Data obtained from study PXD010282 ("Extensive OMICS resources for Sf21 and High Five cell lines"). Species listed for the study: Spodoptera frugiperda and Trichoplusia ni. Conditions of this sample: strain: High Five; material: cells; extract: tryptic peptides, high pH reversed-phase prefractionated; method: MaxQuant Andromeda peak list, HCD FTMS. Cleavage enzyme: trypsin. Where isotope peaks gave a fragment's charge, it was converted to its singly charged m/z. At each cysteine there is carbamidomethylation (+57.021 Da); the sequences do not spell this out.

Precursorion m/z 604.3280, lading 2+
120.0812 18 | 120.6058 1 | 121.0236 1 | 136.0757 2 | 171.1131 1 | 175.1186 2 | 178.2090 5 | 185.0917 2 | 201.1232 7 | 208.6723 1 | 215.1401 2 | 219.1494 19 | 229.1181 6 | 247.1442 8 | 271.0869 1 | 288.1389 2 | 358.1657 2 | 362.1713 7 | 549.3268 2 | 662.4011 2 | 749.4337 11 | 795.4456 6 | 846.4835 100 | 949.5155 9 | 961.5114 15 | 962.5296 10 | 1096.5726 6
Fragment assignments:
- y_7, 846.4835
- a_2, 219.1494
- imm. F, 120.0812
- y_8, 961.5114
- y_6, 749.4337
- b_2, 247.1442
- b_3, 362.1713
- int(SL), 201.1232
- y_5, 662.4011
- y_1, 175.1186
- int(PS), 185.0917
Putative IDs: {"VFDPSLNLFR": "99%"}
Molecular formula: C57H86N14O15 | Monoisotopic mass: 1206.6397 Da | Precursor error: +1.4 ppm | Matched intensity: 76% | Bond coverage: 5 of 9 | Precursor neutral mass: 1206.641 Da